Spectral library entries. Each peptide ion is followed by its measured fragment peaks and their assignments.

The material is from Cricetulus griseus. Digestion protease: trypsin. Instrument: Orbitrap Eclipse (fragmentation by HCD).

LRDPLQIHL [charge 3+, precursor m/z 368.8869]
120.080 2032 | 129.102 1274 | 147.113 562 | 149.044 2441 | 156.077 485 | 166.060 528 | 167.054 1481 | 177.102 324 | 183.149 474 (int PL-CO) | 193.113 3252 (b3++) |
211.145 364 (int PL) | 214.154 420 | 218.150 454 | 223.155 539 | 224.140 463 | 227.142 608 | 227.642 989 | 234.124 582 | 241.640 660 (b4++) | 246.649 475 |
247.141 334 (y4-NH3++) | 251.149 2942 (y2-H2O) | 253.167 1243 (b2-NH3) | 269.160 10000 (y2) | 270.195 662 (b2) | 279.146 382 | 281.052 765 | 284.184 5410 | 299.062 2428 | 304.171 482 |
313.233 575 | 322.183 361 | 327.077 2673 | 334.186 621 | 360.190 1445 | 361.199 990 | 362.182 2300 | 367.209 638 (b3-H2O) | 379.207 1920 (int QIH) | 382.245 2190 (y3) |
385.218 9951 (b3) | 392.231 389 | 397.179 2583 | 451.240 777 | 454.277 380 (a4) | 465.248 1825 (b4-NH3) | 470.333 418 | 482.270 9048 (b4) | 492.292 2482 (y4-H2O) | 493.275 5576 (y4-NH3) |
510.305 3120 (y4) | 567.361 1257 (a5) | 595.353 2571 (b5)
Posterior probability: 0.99

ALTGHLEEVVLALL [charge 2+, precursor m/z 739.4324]
157.133 1392 (a2) | 173.129 1023 | 173.309 341 | 185.128 1317 (b2) | 185.165 448 | 199.181 400 | 201.123 1082 | 205.333 316 | 233.130 394 | 241.829 344 |
245.186 2352 (y2) | 261.123 857 | 278.151 440 | 284.198 379 (int VLA) | 316.225 376 (y3) | 328.112 318 | 412.255 877 | 443.231 531 | 461.754 1094 | 466.226 421 |
475.750 2734 (b9++) | 489.763 524 | 495.227 409 | 516.283 395 (b10-H2O++) | 525.285 3013 (b10++) | 529.260 323 | 567.820 562 | 580.309 464 | 581.831 1023 (b11++) | 590.301 1031 |
593.348 494 | 608.308 813 | 623.320 381 | 628.782 356 | 629.325 326 | 721.344 527 | 722.379 1031 (b7) | 781.373 337 | 808.503 431 | 826.494 522 |
851.425 2556 (b8) | 922.477 547 | 936.477 430 | 950.490 8516 (b9) | 980.420 406 | 1007.496 369 | 1022.976 923 | 1049.560 10000 (b10) | 1134.620 778 | 1162.637 2378 (b11) |
1166.496 724 | 1233.682 3379 (b12)
Posterior probability: 0.99

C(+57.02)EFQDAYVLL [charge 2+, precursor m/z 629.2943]
132.102 1864 (y1) | 136.075 10000 (immonium Y) | 145.089 576 | 159.091 1361 | 166.086 1328 | 173.129 2106 | 175.119 848 | 185.091 1000 | 185.164 1559 (int VL-CO) | 199.181 885 |
201.122 984 | 212.104 814 | 213.160 939 (int VL) | 235.106 757 (int AY) | 242.150 883 | 245.185 6240 (y2) | 245.207 554 | 254.114 2471 | 272.124 635 | 281.114 809 |
290.079 1152 (b2) | 325.150 1248 | 343.161 1555 | 376.139 1135 | 391.161 617 (int FQD) | 437.149 1316 (b3) | 461.178 794 | 529.248 804 | 532.254 706 | 565.210 1151 (b4) |
583.292 694 | 616.341 1426 | 625.273 704 | 662.227 895 (b5-H2O) | 680.236 1785 (b5) | 729.426 1428 | 733.259 934 (b6-H2O) | 751.268 5942 (b6) | 784.875 646 | 786.288 783 |
869.299 1008 | 886.338 883 (a7) | 896.340 1086 | 914.335 4189 (b7) | 915.314 1101 | 915.512 2372
Posterior probability: 0.99